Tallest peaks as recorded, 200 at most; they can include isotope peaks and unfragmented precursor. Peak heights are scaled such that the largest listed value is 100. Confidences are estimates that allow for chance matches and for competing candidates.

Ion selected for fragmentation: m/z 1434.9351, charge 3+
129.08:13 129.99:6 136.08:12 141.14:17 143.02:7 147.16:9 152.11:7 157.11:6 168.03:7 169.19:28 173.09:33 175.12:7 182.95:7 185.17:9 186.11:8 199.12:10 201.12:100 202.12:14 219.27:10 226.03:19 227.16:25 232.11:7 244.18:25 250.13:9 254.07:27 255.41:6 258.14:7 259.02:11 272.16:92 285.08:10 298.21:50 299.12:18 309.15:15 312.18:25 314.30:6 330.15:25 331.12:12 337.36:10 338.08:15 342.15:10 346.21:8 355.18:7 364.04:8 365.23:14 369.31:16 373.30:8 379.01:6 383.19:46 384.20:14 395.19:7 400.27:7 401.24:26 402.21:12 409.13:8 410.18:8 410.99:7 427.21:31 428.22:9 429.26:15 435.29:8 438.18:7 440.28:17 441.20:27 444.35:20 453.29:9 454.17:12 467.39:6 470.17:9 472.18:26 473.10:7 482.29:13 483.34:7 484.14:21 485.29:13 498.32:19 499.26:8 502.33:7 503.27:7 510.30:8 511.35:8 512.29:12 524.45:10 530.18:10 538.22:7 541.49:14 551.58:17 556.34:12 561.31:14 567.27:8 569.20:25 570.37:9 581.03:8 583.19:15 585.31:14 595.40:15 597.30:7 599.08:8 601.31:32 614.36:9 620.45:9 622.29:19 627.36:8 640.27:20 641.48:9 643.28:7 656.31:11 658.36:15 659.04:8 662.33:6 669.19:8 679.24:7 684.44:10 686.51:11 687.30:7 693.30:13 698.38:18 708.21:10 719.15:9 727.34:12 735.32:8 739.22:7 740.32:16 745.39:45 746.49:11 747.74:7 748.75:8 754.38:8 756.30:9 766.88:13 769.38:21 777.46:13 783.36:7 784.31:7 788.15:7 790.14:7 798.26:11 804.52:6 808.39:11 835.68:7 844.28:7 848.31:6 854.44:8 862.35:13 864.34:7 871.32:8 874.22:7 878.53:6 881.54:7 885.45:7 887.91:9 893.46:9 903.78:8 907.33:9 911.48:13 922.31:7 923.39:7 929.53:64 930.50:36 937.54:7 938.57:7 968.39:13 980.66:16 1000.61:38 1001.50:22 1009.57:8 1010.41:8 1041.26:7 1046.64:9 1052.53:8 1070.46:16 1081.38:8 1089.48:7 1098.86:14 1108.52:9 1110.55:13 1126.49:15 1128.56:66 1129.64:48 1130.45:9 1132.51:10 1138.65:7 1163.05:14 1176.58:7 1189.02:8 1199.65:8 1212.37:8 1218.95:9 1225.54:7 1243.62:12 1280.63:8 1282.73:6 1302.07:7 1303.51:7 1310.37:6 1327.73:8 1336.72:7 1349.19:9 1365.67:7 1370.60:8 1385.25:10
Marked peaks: no assignments
Assignment: unknown

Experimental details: Organism: Mus musculus. Data were collected on Orbitrap Fusion Lumos. MS2 resolution: low (0.5 m/z tolerance).